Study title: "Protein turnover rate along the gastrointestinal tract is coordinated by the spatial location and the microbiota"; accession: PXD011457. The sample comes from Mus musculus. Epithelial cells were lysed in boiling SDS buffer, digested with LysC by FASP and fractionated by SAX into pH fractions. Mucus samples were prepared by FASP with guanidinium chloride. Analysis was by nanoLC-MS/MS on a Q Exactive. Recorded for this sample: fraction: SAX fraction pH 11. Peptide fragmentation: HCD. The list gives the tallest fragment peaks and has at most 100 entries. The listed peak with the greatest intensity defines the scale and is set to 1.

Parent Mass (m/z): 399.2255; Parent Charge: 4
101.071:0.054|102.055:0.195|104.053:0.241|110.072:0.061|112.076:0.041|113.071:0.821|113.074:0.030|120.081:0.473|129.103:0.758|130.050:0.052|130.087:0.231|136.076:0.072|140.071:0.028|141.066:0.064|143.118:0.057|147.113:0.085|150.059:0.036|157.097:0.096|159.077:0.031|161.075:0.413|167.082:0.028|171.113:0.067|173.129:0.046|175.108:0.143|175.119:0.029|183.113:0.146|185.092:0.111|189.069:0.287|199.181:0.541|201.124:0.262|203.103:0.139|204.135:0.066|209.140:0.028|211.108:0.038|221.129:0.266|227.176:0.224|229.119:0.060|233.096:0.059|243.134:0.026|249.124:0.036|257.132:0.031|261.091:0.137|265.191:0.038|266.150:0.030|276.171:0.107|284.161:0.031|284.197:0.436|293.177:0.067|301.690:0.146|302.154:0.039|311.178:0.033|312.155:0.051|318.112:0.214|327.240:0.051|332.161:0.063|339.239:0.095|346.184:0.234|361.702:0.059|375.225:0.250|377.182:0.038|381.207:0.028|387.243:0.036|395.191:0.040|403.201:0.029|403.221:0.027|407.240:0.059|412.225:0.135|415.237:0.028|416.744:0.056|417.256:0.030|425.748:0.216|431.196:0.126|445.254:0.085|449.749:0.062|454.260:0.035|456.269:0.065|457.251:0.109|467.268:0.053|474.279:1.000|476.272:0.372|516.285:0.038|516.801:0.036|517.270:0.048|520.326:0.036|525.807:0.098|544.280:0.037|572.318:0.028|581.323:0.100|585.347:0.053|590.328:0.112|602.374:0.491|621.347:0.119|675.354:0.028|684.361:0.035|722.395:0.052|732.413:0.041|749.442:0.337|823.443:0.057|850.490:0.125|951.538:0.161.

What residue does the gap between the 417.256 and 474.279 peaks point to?
The gap is 57.023, which matches glycine (G), residue mass 57.021.

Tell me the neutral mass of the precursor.
The neutral mass is 1592.873 Da, from (m/z − 1.00728) × 4.

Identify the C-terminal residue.
Lysine, symbol K.

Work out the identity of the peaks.
147.11 [y1]; 417.26 [y3]; 474.28 [y4]; 602.37 [y5]; 301.69 [y5++]; 749.44 [y6]; 375.23 [y6++]; 850.49 [y7]; 425.75 [y7++]; 951.54 [y8]; 476.27 [y8++]; 525.81 [y9++]; 590.33 [y10++]; 684.36 [y12++]; 227.18 [b2]; 284.20 [b3]; 415.24 [b4]; 544.28 [b5]; 129.10 [y1-H2O]; 130.09 [y1-NH3]; 456.27 [y4-H2O]; 457.25 [y4-NH3]; 585.35 [y5-NH3]; 293.18 [y5-NH3++]; 732.41 [y6-NH3]; 416.74 [y7-H2O++]; 467.27 [y8-H2O++]; 516.80 [y9-H2O++]; 581.32 [y10-H2O++]; 675.35 [y12-H2O++]; 199.18 [a2]; 387.24 [a4]; 516.29 [a5]; 143.12 [internal LG-CO]; 161.08 [internal GM-CO]; 171.11 [internal LG]; 173.13 [internal VT-CO]; 175.11 [internal TT-CO]; 183.11 [internal VT-H2O]; 185.09 [internal TT-H2O]; 189.07 [internal GM]; 201.12 [internal VT]; 203.10 [internal TT]; 211.11 [internal EV-H2O]; 221.13 [internal TF-CO]; 229.12 [internal EV]; 233.10 [internal ME-CO]; 249.12 [internal TF]; 261.09 [internal ME]; 276.17 [internal FK]; 302.15 [internal LGM]; 318.11 [internal GME]; 431.20 [internal LGME]; 102.06 [E immonium]; 104.05 [M immonium]; 120.08 [F immonium]

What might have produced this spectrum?
- ILGMEVTTFKGNRK [99%]